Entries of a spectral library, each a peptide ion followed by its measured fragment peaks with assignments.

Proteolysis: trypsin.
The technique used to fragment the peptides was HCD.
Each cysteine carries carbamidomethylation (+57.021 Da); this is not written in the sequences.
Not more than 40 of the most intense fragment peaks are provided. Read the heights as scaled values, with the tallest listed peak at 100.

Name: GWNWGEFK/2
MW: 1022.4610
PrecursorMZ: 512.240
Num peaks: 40
110.071 9
120.081 100 immonium F
129.103 22 y1-H2O
130.065 16
130.086 12 y1-NH3
132.081 47
136.076 68
147.113 23 y1
159.092 11 immonium W
175.119 6
183.113 6
187.087 29
199.087 7
200.140 8
201.124 8
216.113 53 a2
228.135 9
244.109 40 b2
249.160 7
260.198 7
273.136 7 WN-CO internal
283.145 45
293.115 6
294.182 25 y2
301.130 12 WN internal
311.141 7
357.216 5
358.153 8 b3
374.246 9
480.246 24 y4
487.194 6 NWGE internal
487.325 13
586.394 16
666.326 18 y5
697.422 5
715.437 34
747.404 7
763.347 12 y6-NH3
780.370 39 y6
878.496 14
Reliability: 99%

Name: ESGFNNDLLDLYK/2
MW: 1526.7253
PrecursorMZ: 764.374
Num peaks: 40
171.077 31
177.103 64
181.061 45
187.108 25
187.145 24
189.087 22 a2
199.073 43 b2-H2O
199.182 36
201.124 23 DL-CO internal
215.140 17
216.099 18
217.082 18 b2
228.136 18
229.119 19 DL internal
244.095 17
256.093 23 b3-H2O
260.197 18
262.120 18 FN internal
274.105 27 b3
310.177 89 y2
342.201 19 DLL internal
344.120 17 NND internal
375.167 39
403.164 18 b4-H2O
423.262 60 y3
456.321 22
505.201 20
538.289 76 y4
651.375 51 y5
729.249 18
739.311 24
879.480 52 y7
917.549 19
963.491 28
964.493 28
988.591 17
993.533 50 y8
1090.547 33 y9-NH3
1107.569 100 y9
1200.544 21 b11-H2O
Reliability: 99%

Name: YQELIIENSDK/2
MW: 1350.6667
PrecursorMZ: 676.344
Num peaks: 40
147.044 16
147.113 40 y1
175.087 14
175.119 13
181.097 100
199.181 79 LI-CO internal
201.124 16
204.135 17
215.140 15 EL-CO internal
227.176 23 LI internal
243.134 19 EL internal
248.161 15
262.119 19
275.102 29 b2-NH3
276.065 20
292.129 95 b2
349.175 13 y3
356.218 19 ELI internal
359.103 13
377.112 21
421.173 52 b3
463.214 29 y4
534.258 17 b4
565.265 13
585.806 17 y10-H2O 2+
592.260 47 y5
653.370 21
680.334 24
705.343 88 y6
712.823 16
817.396 21
818.424 74 y7
890.432 12
931.508 48 y8
945.452 13
977.451 25
1042.532 18 y9-H2O
1060.556 87 y9
1171.587 19 y10-NH3
1261.564 13
Reliability: 99%

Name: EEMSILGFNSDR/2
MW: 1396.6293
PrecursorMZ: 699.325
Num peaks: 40
147.114 5
171.077 3
173.129 7 SI-CO internal
175.120 26 y1
191.086 4 MS-CO internal
195.076 4
200.140 4
201.069 13 MS-H2O internal
201.124 6 SI internal
213.087 7
217.082 7
219.081 5 MS internal
231.098 20 a2
241.082 13 b2-H2O
259.093 39 b2
314.152 8
330.112 3
372.125 14 b3-H2O
377.179 4 y3
390.134 6 b3
441.142 26
459.153 21 b4-H2O
474.193 3 y4-NH3
477.167 5 b4
491.221 8 y4
526.234 5
554.221 7
572.240 5 b5-H2O
582.276 4
638.292 13 y5
678.286 5 y6-NH3
695.312 100 y6
791.372 4 y7-NH3
808.396 89 y7
921.484 22 y8
923.498 7
924.474 3
1008.513 38 y9
1051.538 4
1139.553 19 y10
Reliability: 99%